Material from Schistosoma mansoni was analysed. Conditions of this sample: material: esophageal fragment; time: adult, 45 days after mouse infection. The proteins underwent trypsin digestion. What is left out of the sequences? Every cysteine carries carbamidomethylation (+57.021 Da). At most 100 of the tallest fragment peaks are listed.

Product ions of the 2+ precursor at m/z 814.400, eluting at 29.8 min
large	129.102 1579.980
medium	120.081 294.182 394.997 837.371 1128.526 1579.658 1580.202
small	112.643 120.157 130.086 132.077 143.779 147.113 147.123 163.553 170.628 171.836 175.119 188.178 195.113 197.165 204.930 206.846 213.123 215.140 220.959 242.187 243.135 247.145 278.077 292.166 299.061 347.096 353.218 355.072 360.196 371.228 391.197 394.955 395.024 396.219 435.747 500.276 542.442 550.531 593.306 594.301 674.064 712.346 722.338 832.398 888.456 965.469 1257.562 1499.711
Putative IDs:
1. KLEEYKDEANNFK: firm, 99%
Intensity explained: 52%; Bond coverage: 10 of 12; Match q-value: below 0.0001; Measured neutral mass: 1626.785 Da
Explained peaks: 129.10 is y1-H2O | 1128.53 is y9 | 837.37 is y7 | 294.18 is y2 | 120.08 is Imm-F | 147.11 is y1 | 1257.56 is y10 | 593.31 is y5 | 130.09 is y1-NH3 | 965.47 is y8 | 888.46 is b7-H2O | 1499.71 is y12 | 722.34 is y6 | 353.22 is b3-H2O | 500.28 is b4 | 242.19 is b2 | 371.23 is b3 | 391.20 is y3-NH3 | 396.22 is b6^2